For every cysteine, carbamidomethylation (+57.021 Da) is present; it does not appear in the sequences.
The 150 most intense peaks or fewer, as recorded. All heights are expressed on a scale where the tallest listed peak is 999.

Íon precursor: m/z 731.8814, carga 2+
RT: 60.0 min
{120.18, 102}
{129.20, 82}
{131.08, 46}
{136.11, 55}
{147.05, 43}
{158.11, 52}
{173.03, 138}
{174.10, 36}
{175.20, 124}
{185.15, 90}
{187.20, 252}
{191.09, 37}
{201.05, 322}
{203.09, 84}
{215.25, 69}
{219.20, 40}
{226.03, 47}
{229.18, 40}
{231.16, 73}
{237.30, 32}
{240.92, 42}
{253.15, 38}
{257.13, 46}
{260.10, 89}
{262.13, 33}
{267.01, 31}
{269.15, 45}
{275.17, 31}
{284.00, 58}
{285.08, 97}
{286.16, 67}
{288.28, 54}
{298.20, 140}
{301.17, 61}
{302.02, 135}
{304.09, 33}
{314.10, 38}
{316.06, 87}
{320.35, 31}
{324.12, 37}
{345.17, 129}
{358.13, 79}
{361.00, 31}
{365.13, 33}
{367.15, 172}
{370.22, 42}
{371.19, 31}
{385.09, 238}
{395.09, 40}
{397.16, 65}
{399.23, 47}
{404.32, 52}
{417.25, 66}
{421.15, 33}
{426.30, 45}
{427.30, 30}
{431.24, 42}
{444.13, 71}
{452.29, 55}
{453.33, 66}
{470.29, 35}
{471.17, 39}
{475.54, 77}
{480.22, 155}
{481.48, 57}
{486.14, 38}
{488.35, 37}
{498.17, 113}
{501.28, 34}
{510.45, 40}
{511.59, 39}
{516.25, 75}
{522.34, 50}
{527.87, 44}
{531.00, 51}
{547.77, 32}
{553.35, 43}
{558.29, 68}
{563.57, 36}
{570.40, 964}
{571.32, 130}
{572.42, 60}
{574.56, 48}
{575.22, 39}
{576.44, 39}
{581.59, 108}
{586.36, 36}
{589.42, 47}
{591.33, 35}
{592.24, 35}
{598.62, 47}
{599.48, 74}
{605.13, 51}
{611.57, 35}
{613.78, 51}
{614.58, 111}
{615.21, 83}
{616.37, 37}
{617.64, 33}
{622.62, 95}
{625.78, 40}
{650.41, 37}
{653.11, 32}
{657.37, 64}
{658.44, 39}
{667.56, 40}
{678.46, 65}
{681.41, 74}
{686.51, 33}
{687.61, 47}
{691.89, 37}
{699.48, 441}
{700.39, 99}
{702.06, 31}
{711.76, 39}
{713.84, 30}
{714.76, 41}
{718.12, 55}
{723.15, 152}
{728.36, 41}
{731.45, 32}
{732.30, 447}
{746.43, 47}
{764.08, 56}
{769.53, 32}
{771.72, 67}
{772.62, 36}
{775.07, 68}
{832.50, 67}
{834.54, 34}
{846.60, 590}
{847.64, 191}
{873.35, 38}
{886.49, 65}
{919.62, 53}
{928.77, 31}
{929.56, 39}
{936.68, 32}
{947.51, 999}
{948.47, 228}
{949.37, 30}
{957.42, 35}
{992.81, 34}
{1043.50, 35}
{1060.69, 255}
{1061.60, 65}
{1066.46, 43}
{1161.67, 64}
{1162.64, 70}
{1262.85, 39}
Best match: AETTLTFEPQGLR
Chance of being right: 99%
Could also be: none close
PTMs: none
Monoisotopic mass: 1461.7464 Da
Precursor error: +1.3 ppm
Share of listed intensity explained: 46%
Cleavages seen: 10 of 12
Identified fragments: 947.51 [y8], 570.40 [y5], 846.60 [y7], 699.48 [y6], 201.05 [b2], 1060.69 [y9], 385.09 [b4-H2O], 948.47 [y8 iso1], 847.64 [y7 iso1], 723.15 [parent-H2O^2], 173.03 [a2], 302.02 [b3], 571.32 [y5 iso1], 345.17 [y3], 175.20 [y1], 498.17 [b5-H2O], 581.59 [y10^2], 120.18 [imm F], 700.39 [y6 iso1], 516.25 [b5], 681.41 [y6-H2O], 1061.60 [y9 iso1], 1161.67 [y10], 288.28 [y2], 746.43 [b7-H2O], 929.56 [y8-H2O], 488.35 [a5]

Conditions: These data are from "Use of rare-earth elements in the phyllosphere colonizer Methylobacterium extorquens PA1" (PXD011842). Organism of origin: Methylorubrum extorquens PA1. Sample details: strain: PA1; material: bacterial cells. Digestion was done with trypsin. Which instrument and fragmentation? Orbitrap Fusion and HCD. Fragment tolerance: 0.5 m/z.